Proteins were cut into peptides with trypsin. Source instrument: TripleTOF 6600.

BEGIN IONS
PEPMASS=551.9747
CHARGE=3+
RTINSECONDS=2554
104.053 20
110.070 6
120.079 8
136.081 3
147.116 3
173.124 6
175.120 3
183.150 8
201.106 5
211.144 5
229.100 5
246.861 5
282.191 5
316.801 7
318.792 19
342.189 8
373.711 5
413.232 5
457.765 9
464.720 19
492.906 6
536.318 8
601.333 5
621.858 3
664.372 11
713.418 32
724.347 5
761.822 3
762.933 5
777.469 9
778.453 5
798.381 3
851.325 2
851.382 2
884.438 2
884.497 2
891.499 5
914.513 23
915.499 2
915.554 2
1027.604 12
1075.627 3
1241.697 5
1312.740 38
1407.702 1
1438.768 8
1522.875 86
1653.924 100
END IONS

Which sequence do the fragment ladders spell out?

Neutral mass 1652.902 Da (precursor m/z 551.9747, 3+).

y ions read from the C-terminal end; the starting point is water plus a proton (19.018):
y1 175.120: +156.102 = R
y? 536.318: +361.198 = unidentified residues
y? 664.372: +128.054 = Q
y? 777.469: +113.097 = L/I
y? 914.513: +137.044 = H
y? 1027.604: +113.091 = L/I
y? 1241.697: +214.093 = a gap, perhaps D + V
y? 1312.740: +71.043 = A
y? 1522.875: +210.135 = a gap, perhaps L/I + P
Difference between MH+ and the last y ion: 131.03 = M

Stepping through the b ions from the N-terminus, beginning from a proton (1.007):
b2 229.100: +228.093 = a gap, perhaps D + L/I, or E + V, or M + P, or N + N
b3 342.189: +113.089 = L/I

b 229.100 plus y 1522.875 differs from the neutral mass plus two protons by 97.06 = P

These singly charged ions give only part of the sequence: MPLA{214.093}LHLQ{361.198}R. Leu and Ile weigh the same, so both are written L.

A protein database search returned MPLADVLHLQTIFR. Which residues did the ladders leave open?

DV accounts for the 214.093 gap (calc. 214.095).
TIF accounts for the 361.198 gap (calc. 361.200).
The peptide's calculated mass is 1652.907 Da.

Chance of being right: 99%
Peaks accounted for: 175.12 = y1, 536.32 = y4, 664.37 = y5, 777.47 = y6, 914.51 = y7, 457.77 = y7++, 1027.60 = y8, 1241.70 = y10, 1312.74 = y11, 713.42 = y12++, 1522.88 = y13, 229.10 = b2, 342.19 = b3, 601.33 = b11-H2O++, 201.11 = a2, 1653.92 = precursor, 183.15 = internal PL-CO, 211.14 = internal PL, 104.05 = imm(M), 110.07 = imm(H), 120.08 = imm(F)